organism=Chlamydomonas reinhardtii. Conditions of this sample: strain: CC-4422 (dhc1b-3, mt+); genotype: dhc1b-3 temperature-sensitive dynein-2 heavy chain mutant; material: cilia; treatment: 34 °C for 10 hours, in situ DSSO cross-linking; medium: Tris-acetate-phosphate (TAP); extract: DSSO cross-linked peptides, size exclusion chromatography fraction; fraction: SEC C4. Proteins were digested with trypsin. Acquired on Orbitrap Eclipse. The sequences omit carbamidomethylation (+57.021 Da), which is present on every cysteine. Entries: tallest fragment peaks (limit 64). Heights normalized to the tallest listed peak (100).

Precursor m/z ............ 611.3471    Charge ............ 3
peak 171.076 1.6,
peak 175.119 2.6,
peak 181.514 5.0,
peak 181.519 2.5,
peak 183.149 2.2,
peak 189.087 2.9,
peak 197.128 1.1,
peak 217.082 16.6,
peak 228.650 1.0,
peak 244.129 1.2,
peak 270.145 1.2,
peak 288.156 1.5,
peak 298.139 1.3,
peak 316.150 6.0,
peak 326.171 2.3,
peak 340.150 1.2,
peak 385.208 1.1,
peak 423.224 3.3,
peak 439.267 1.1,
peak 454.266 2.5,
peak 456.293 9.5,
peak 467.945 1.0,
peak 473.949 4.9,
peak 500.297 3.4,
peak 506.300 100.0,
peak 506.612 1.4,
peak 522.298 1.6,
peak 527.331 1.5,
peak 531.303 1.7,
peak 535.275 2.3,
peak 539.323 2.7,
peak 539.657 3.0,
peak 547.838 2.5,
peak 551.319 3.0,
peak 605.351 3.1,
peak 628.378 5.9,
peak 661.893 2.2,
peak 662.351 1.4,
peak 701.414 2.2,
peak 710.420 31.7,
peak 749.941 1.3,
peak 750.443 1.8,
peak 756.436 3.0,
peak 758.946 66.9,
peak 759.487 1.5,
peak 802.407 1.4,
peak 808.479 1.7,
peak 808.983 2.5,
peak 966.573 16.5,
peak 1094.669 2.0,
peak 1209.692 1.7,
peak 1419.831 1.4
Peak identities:
m/z 175.119: y(1) +R
m/z 456.293: y(4) +PAL
m/z 228.650: y(4)++
m/z 527.331: y(5) +A
m/z 628.378: y(6) +T
m/z 756.436: y(7) +Q
m/z 966.573: y(9) +PL
m/z 1094.669: y(10) +K
m/z 547.838: y(10)++
m/z 1209.692: y(11) +D
m/z 605.351: y(11)++
m/z 661.893: y(12)++ +L
m/z 1419.831: y(13) +P
m/z 710.420: y(13)++
m/z 758.946: y(14)++ +P
m/z 506.300: y(14)+++
m/z 808.479: y(15)++ +V
m/z 217.082: b(2) +TD
m/z 316.150: b(3) +V
m/z 439.267: y(4)-NH3
m/z 539.323: y(10)-NH3++
m/z 701.414: y(13)-H2O++
m/z 749.941: y(14)-H2O++
m/z 298.139: b(3)-H2O
m/z 189.087: a(2)
m/z 288.156: a(3)
m/z 197.128: VP internal
m/z 244.129: DK internal
m/z 270.145: TAP internal
m/z 326.171: PLD internal
m/z 423.224: PPLD internal
m/z 454.266: PLDK internal
m/z 551.319: PPLDK internal
m/z 750.443: y(14)-H2O++ iso1
m/z 808.983: y(15)++ iso1
Peptide call: TDVPPLDKPLQTAPALR 99%
Modifications: none
Formula: C82H138N22O25
Share of listed intensity explained: 89%
Cleavages seen: 12 of 16
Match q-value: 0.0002
Protein match: AAA+ ATPase domain-containing protein (CHLRE_14g627576v5, A0A2K3CYE9)
Protein's organism: Chlamydomonas reinhardtii
Precursor neutral mass: 1831.019 Da